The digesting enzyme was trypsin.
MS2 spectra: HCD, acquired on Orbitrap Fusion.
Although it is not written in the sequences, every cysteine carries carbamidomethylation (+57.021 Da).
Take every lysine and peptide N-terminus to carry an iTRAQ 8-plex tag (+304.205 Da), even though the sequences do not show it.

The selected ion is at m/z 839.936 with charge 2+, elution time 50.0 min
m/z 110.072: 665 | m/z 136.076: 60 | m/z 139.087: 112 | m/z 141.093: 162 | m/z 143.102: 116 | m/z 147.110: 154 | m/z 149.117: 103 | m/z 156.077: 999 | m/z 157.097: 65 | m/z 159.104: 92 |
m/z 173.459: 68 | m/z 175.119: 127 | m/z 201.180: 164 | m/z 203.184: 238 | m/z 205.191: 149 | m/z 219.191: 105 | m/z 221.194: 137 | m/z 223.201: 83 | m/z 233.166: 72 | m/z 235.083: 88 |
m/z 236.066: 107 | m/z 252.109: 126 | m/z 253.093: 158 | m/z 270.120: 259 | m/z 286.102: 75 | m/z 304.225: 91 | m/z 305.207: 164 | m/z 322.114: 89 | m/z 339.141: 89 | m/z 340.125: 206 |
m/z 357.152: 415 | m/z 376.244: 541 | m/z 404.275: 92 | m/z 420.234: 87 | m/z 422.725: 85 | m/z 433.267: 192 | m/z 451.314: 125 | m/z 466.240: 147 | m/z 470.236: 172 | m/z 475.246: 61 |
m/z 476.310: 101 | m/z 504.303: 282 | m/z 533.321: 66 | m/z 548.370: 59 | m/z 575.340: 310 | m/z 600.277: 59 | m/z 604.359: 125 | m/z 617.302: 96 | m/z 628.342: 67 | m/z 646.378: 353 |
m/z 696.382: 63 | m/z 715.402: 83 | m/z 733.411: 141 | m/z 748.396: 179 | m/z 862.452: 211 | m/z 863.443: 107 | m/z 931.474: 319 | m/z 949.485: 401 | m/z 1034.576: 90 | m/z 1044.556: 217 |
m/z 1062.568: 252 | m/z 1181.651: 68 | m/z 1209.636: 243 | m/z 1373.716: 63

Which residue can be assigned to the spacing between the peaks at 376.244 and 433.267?
The separation is 57.023, consistent with glycine (G) at residue mass 57.021.

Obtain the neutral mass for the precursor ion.
Subtract 1.00728 from the m/z and multiply the result by 2: 1677.857 Da.

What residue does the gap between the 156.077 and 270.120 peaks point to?
Taking the difference yields 114.043, in agreement with asparagine (N), residue mass 114.043.

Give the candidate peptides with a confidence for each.
AGAAASESLFISNH, probability 0.99

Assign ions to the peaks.
156.077 y1 | 270.120 y2 | 357.152 y3 | 470.236 y4 | 617.302 y5 | 376.244 b1 | 433.267 b2 | 504.303 b3 | 575.340 b4 | 646.378 b5 | 733.411 b6 | 862.452 b7 | 949.485 b8 | 1062.568 b9 | 1209.636 b10 | 252.109 y2-H2O | 253.093 y2-NH3 | 339.141 y3-H2O | 340.125 y3-NH3 | 600.277 y5-NH3 | 715.402 b6-H2O | 931.474 b8-H2O | 1044.556 b9-H2O | 476.310 a3 | 1034.576 a9 | 110.072 imm(H)

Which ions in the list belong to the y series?
y1, y2, y3, y4 and y5.

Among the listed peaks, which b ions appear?
b1, b2, b3, b4, b5, b6, b7, b8, b9 and b10.

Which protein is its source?
Fructose-bisphosphate aldolase (ALDOA, A0A8D1HN75), residues 521 to 534.